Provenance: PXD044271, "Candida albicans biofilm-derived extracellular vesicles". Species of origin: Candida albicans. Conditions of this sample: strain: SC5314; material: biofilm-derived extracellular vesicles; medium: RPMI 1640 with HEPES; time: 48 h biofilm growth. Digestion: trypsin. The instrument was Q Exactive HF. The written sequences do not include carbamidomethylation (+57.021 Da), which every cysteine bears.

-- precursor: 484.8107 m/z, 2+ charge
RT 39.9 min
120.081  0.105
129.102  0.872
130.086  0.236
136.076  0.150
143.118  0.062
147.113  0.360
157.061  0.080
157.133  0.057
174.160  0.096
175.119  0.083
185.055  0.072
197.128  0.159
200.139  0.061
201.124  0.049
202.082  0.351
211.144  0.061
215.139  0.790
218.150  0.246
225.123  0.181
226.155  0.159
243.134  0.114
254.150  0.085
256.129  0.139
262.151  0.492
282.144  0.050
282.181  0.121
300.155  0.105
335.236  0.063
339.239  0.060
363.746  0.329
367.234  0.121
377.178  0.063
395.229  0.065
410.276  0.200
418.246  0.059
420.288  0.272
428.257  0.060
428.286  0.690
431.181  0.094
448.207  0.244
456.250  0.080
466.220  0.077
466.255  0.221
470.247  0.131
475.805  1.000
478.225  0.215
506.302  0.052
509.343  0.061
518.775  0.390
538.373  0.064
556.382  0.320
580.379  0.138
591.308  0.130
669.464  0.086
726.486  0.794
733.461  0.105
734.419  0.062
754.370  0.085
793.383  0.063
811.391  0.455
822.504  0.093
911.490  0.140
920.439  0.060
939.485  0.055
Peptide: ELGLKPLAK
Posterior probability: 99%
Could also be: none
Mods: none | Calculated mass: 967.6066 Da | Cleavages seen: 7 of 8 | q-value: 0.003 | Protein's organism: Candida albicans | Residues whose order the peaks leave open: P6-L7
Annotation: y1-H2O = 129.102 | y1-NH3 = 130.086 | y1 = 147.113 | y2-H2O = 200.139 | y2-NH3 = 201.124 | internal PL = 211.144 | a2 = 215.139 | y2 = 218.150 | b2-H2O = 225.123 | internal KP = 226.155 | b2 = 243.134 | b3-H2O = 282.144 | internal PLA = 282.181 | b3 = 300.155 | y6(2+) = 335.236 | internal LKP = 339.239 | y7(2+) = 363.746 | b7-H2O(2+) = 367.234 | b4-H2O = 395.229 | y4-H2O = 410.276 | y8(2+) = 420.288 | y4 = 428.286 | parent-H2O(2+) = 475.805 | y5 = 556.382 | y6 = 669.464 | y7 = 726.486 | b7-H2O = 733.461 | b8 = 822.504